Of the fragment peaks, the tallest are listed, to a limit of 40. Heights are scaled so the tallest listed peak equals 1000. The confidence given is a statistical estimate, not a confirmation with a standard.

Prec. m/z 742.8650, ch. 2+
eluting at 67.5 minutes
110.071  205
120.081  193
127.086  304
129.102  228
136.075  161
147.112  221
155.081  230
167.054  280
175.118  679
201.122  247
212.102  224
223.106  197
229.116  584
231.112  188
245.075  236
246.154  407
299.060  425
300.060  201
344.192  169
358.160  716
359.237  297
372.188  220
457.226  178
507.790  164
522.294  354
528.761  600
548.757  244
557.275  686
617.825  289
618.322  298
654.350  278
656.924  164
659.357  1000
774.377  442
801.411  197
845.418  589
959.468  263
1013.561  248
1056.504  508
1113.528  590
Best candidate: (-17.03)-QFIGPNADHYLAR
Probability correct: 99%
Modifications: cyclisation to pyroglutamate on the N-terminus; Chemical formula: C68H97N19O19; Theoretical neutral mass: 1483.7208 Da; Precursor mass error: -3.6 ppm; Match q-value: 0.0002; Protein: Zinc-ribbon domain-containing protein (NITMOv2_0398, A0A0K2G7I2); Location: 55-67; Order taken from the database: Q1-I3
Annotated peaks:
110.071  205 imm H
120.081  193 imm F
127.086  304 GP-CO internal
129.102  228 none
136.075  161 imm Y
147.112  221 none
155.081  230 GP internal
167.054  280 none
175.118  679 y1
201.122  247 none
212.102  224 PN internal
223.106  197 none
229.116  584 none
231.112  188 a2
245.075  236 none
246.154  407 y2
299.060  425 none
300.060  201 none
344.192  169 a3
358.160  716 none
359.237  297 y3
372.188  220 b3
457.226  178 none
507.790  164 none
522.294  354 y4
528.761  600 y9^2
548.757  244 y10-NH3^2
557.275  686 y10^2
617.825  289 none
618.322  298 none
654.350  278 none
656.924  164 none
659.357  1000 y5
774.377  442 y6
801.411  197 none
845.418  589 y7
959.468  263 y8
1013.561  248 none
1056.504  508 y9
1113.528  590 y10

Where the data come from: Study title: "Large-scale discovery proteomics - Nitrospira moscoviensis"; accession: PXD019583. Sample source (organism): Nitrospira moscoviensis. Sample details: run type: fraction series; strain: M-1; genome: NZ_CP011801.1; material: cells; medium: NOB mineral salts medium with nitrite; setting: membrane bioreactor, steady state; extract: soluble protein fraction, high pH reversed-phase fractionated; fraction: high pH fraction 5. The protease used was trypsin. Spectra were acquired on Q Exactive.